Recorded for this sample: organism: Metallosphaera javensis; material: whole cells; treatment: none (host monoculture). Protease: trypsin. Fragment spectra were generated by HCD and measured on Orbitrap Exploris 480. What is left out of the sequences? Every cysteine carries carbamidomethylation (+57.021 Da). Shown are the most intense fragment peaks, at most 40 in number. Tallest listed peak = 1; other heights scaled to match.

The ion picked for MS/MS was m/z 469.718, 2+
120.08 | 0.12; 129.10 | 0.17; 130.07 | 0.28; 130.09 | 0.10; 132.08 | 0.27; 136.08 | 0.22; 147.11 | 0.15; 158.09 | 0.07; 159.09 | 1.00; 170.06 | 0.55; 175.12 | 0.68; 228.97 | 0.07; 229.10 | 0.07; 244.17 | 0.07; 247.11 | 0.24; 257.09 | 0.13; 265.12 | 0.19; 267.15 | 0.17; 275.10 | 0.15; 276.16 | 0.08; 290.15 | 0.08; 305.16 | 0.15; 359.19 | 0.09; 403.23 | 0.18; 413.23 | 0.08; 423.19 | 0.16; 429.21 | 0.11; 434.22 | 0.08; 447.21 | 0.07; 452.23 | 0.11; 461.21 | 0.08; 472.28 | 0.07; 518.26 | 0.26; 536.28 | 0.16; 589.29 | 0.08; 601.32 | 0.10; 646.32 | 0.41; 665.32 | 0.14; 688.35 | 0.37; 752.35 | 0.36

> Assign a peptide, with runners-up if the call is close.
WSEIM(+15.99)EK - 99%

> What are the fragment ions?
159.09 Imm-W, 688.35 y6-CH4SO, 752.35 y6, 129.10 y1-H2O, 423.19 y3, 536.28 y4, 147.11 y1, 665.32 y5, 130.09 y1-NH3, 601.32 y5-CH4SO, 359.19 y3-CH4SO, 276.16 y2, 461.21 parent-NH3^2, 472.28 y4-CH4SO

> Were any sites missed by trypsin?
No site was missed.

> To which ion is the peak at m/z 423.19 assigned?
Identity of m/z 423.19: y3 - the last 3 residues (MEK), charge 1+.

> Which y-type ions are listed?
y1, y2, y3, y4, y5 and y6.

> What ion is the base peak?
What appears at m/z 159.09 is Imm-W, namely the immonium ion of tryptophan.